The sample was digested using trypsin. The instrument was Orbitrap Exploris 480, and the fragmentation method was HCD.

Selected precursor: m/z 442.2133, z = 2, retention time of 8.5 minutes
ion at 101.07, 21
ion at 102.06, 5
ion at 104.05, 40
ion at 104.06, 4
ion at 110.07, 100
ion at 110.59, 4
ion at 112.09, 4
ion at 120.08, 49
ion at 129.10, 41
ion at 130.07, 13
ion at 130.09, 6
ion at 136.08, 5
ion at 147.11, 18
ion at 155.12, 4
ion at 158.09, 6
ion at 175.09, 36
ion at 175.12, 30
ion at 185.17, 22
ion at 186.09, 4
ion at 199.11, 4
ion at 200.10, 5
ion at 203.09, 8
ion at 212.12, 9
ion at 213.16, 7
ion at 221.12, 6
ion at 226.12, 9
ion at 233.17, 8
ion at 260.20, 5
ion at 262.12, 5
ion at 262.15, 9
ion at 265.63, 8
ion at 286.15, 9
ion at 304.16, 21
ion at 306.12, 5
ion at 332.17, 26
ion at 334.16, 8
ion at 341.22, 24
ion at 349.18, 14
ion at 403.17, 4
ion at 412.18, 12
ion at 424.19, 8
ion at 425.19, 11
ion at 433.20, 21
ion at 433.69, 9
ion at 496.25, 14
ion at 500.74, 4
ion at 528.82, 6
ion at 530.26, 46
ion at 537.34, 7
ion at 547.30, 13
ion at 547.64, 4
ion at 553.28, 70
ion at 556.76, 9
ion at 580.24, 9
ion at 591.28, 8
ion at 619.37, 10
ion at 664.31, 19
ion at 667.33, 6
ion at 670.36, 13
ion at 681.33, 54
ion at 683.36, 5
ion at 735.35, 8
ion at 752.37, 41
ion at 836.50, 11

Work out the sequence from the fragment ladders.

A precursor at m/z 442.2133 with charge 2+ means a neutral mass of 882.412 Da.

y series, reading in from the C-terminus, initial value water plus a proton (19.018):
y1 175.12: +156.10 = R
y2 262.15: +87.03 = S
y3 349.18: +87.03 = S
y4 496.25: +147.07 = F
y5 553.28: +57.03 = G
y6 681.33: +128.05 = Q
y7 752.37: +71.04 = A
MH+ - last y ion: 131.05 = M

The matching peptide is MAQGFSSR; 882.402 Da is its calculated mass.

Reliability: 99%
Annotation: 101.07 (imm. Q), 104.05 (imm. M), 112.09 (imm. R-NH3), 120.08 (imm. F), 158.09 (y(1)-NH3), 175.09 (a(2)), 175.12 (y(1)), 186.09 (internal QG), 200.10 (internal AQ), 203.09 (b(2)), 262.15 (y(2)), 332.17 (y(6)-H2O 2+), 349.18 (y(3)), 496.25 (y(4)), 553.28 (y(5)), 664.31 (y(6)-NH3), 681.33 (y(6)), 735.35 (y(7)-NH3), 752.37 (y(7))